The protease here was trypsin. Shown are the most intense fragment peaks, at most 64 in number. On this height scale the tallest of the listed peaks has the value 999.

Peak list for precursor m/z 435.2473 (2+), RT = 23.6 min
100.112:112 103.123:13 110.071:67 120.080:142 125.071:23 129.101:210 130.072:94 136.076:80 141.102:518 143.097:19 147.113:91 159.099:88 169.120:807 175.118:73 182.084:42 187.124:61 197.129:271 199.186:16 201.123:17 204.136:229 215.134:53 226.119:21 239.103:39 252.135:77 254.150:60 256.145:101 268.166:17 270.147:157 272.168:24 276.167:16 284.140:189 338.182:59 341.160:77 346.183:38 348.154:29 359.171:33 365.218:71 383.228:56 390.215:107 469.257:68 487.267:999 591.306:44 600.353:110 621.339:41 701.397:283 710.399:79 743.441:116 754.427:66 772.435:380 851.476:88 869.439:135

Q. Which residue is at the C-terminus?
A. Lysine (K)

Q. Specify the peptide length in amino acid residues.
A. 8 residues in total.

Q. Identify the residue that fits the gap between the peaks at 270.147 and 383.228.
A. With a residue mass of 113.084, leucine or isoleucine (L/I) matches the gap of 113.081.

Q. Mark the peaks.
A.
y1 +K: 147.113
y2 +G: 204.136
y3 +W: 390.215
y4 +P: 487.267
y5 +L: 600.353
y6 +T: 701.397
y7 +A: 772.435
b3 +PAT: 270.147
b4 +L: 383.228
y1-H2O: 129.101
y4-H2O: 469.257
y7-H2O: 754.427
b3-H2O: 252.135
b4-H2O: 365.218
a2: 141.102
int. PW-CO: 256.145
int. PW: 284.140
int. PWG: 341.160

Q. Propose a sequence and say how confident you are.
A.
1. PATLPWGK (99%)

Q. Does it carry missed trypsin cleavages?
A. Missed sites: 0.

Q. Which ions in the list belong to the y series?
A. y1, y2, y3, y4, y5, y6 and y7.

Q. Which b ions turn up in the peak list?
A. b3 and b4.

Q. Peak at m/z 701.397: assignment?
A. The annotation at m/z 701.397 is y6, which stands for the last 6 residues (TLPWGK), charge 1+.